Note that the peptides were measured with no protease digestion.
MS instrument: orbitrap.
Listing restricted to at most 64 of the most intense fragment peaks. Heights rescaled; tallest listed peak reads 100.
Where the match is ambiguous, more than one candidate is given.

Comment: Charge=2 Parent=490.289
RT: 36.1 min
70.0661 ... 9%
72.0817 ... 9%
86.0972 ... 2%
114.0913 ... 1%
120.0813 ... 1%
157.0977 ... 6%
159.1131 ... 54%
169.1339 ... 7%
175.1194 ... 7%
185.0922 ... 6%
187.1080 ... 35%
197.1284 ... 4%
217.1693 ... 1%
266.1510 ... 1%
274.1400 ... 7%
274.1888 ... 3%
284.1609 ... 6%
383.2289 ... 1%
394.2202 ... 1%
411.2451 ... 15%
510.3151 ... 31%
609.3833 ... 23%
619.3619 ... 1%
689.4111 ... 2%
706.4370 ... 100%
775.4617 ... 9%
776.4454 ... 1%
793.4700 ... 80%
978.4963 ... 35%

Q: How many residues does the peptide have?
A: A total of 9 residues.

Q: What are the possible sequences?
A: SVSPVVHVR
How sure: confident
Competing matches: nothing close

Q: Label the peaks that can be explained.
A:
m/z 70.07: imm P
m/z 72.08: imm V
m/z 157.10: internal SP-CO
m/z 159.11: a2
m/z 169.13: internal PV-CO
m/z 175.12: y1
m/z 185.09: internal SP
m/z 187.11: b2
m/z 197.13: internal PV
m/z 266.15: internal VSP-H2O
m/z 274.14: b3
m/z 274.19: y2
m/z 284.16: internal VSP
m/z 383.23: internal VSPV
m/z 394.22: y3-NH3
m/z 411.25: y3
m/z 510.32: y4
m/z 609.38: y5
m/z 689.41: y6-NH3
m/z 706.44: y6
m/z 775.46: y7-H2O
m/z 776.45: y7-NH3
m/z 793.47: y7

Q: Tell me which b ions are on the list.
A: b2 and b3.

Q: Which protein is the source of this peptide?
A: Heterogeneous nuclear ribonucleoprotein L-like (HNRNPLL, Q8WVV9), residues 73 to 81.